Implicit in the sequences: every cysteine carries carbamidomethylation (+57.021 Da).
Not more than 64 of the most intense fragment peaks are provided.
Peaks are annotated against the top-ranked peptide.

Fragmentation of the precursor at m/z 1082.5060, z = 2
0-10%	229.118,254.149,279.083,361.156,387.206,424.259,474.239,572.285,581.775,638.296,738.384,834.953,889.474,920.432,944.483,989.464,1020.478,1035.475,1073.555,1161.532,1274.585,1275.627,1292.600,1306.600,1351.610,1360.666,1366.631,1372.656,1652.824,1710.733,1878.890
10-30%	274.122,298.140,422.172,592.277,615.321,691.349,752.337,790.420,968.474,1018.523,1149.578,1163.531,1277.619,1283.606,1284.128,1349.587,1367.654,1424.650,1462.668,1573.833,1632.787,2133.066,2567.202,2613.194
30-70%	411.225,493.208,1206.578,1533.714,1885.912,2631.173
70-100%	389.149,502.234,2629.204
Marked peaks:
279.083 → b2
572.285 → y5
1035.475 → y8
1163.531 → y10
1349.587 → y12
1462.668 → y13
1533.714 → y14
1632.787 → y15
1885.912 → y18
Interpretation: MM[Oxidation]PGVVALGEGAWYNPDANR
Match confidence: 75%
Other contenders: M[Oxidation]MPGVVALGEGAWYNPDANR, probability 15%
Positional isomers that this scan does not fully resolve.

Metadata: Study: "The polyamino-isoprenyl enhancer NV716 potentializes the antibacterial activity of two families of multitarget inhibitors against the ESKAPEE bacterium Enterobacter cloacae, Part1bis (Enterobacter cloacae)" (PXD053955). The sample was sourced from Enterobacter cloacae. Sample conditions: strain: ATCC 23355; material: cell lysate; extract: streptavidin enrichment of click-labelled proteins. Digestion of the proteins employed trypsin. Run on Q Exactive Plus. Fragments with a clear isotope pattern were recalculated as singly charged ions.